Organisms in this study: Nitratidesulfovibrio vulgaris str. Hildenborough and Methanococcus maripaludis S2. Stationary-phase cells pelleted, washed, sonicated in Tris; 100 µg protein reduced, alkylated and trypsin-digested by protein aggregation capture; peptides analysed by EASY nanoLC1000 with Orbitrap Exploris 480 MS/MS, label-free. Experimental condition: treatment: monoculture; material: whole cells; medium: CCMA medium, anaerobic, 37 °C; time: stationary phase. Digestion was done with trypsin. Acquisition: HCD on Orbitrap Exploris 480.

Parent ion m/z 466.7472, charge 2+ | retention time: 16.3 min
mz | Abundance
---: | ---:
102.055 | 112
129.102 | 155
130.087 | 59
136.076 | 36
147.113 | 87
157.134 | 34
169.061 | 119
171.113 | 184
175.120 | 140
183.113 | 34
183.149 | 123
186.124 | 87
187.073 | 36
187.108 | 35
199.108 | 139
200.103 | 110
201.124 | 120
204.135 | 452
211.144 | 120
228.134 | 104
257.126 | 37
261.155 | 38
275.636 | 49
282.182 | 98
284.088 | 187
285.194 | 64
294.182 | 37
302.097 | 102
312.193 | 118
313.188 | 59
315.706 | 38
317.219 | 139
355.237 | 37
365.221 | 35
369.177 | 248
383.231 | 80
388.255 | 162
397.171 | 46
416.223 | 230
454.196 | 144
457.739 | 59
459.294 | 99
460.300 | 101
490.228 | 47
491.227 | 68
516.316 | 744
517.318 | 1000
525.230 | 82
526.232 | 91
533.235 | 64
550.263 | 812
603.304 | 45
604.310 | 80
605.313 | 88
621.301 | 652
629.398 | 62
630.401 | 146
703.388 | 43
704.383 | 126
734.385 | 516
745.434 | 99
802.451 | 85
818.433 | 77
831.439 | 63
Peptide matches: {"TPLAPYDR": 0.99}
PTMs: none; Monoisotopic mass: 931.4763 Da; Mass error: +3.8 ppm; Bond coverage: 5 of 7; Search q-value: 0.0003; Organism: Methanococcus maripaludis; Precursor neutral mass: 931.480 Da
Peak labels:
| m/z | ion |
|---|---|
| 175.120 | y1 |
| 550.263 | y4 |
| 275.636 | y4(2+) |
| 621.301 | y5 |
| 734.385 | y6 |
| 831.439 | y7 |
| 416.223 | y7(2+) |
| 199.108 | b2 |
| 312.193 | b3 |
| 383.231 | b4 |
| 533.235 | y4-NH3 |
| 294.182 | b3-H2O |
| 365.221 | b4-H2O |
| 171.113 | a2 |
| 355.237 | a4 |
| 457.739 | precursor-H2O(2+) |
| 282.182 | int. PLA |
| 136.076 | immonium Y |
Another precursor seems to contribute: EGDIGAAIGK (2+), giving y1 147.113, b2 187.073, y2 204.135, b3 302.097, y3 317.219, y4 388.255, y5 459.294, y6 516.316, y7 629.398